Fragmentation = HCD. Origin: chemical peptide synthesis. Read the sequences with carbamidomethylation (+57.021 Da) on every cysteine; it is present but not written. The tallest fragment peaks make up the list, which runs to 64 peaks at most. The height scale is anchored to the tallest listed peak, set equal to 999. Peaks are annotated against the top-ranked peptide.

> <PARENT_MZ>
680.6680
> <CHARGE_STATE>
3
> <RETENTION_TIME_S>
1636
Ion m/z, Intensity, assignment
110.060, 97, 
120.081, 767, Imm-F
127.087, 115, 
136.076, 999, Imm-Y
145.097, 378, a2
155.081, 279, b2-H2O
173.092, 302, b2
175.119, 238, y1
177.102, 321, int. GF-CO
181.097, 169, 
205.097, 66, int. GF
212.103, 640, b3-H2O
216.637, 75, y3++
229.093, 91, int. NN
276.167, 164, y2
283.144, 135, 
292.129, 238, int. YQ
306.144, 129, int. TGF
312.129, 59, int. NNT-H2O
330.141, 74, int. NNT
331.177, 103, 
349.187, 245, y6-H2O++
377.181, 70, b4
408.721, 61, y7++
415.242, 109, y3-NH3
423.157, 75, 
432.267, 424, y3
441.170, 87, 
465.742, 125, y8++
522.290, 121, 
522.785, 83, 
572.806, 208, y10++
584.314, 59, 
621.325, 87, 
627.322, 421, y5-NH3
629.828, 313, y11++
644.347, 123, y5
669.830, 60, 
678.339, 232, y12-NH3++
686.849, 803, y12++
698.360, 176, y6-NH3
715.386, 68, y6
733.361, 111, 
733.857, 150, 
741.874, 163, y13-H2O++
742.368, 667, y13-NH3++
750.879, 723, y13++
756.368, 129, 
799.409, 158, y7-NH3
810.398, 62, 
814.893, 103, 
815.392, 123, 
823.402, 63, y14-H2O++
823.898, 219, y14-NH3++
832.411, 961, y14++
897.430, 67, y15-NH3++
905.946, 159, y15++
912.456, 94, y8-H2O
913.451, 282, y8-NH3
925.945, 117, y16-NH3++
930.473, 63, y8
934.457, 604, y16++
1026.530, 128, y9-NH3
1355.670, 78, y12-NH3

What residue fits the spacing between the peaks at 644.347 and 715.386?
Delta = 71.039; match: alanine (A) (residue mass 71.037).

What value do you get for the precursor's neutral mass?
From (m/z − 1.00728) × 3 we get 2038.982 Da.

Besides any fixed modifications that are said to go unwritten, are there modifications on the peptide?
Negative.

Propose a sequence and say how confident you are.
ATGFYQNNTLNTAPDRTR
Reliability: very high
Also possible: none

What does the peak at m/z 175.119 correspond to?
For m/z 175.119, the assignment is y1: the last residue (R), charge 1+.

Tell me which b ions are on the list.
b2 and b4.

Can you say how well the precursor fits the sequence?
The error is +0.1 ppm, given a calculated m/z of 680.6680.